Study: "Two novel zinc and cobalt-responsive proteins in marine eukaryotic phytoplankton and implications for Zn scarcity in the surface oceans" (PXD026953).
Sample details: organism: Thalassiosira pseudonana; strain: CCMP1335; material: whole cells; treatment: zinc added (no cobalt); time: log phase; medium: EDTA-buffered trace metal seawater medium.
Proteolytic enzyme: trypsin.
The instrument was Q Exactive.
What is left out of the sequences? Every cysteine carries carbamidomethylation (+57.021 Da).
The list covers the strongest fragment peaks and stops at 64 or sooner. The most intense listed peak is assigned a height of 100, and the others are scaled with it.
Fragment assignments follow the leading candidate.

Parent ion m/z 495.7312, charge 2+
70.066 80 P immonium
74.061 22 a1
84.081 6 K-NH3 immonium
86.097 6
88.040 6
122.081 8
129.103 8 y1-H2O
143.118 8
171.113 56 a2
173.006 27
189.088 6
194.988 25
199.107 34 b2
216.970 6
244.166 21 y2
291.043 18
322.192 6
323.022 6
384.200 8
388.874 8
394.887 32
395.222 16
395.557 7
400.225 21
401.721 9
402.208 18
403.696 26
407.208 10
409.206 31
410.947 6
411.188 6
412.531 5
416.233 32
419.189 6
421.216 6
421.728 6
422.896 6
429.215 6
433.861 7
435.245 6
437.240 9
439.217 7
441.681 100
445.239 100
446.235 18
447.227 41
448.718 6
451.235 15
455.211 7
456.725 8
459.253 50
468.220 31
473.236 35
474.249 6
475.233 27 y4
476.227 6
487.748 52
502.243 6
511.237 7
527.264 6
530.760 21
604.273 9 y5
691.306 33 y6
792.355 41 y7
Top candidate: TPTSEACPK (99%)
Modifications: only the fixed ones | Formula: C40H67N11O16S | Monoisotopic mass: 989.4488 Da | Share of listed intensity explained: 27% | Bond coverage: 5 of 8 | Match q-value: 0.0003 | Source protein: 2-dehydro-3-deoxy-phosphogluconate aldolase (CTEN210_12577, A0AAD3HAD6) | Neutral mass: 989.448 Da | Order not fixed by the main ion series: T1-P2, A6-C7, P8-K9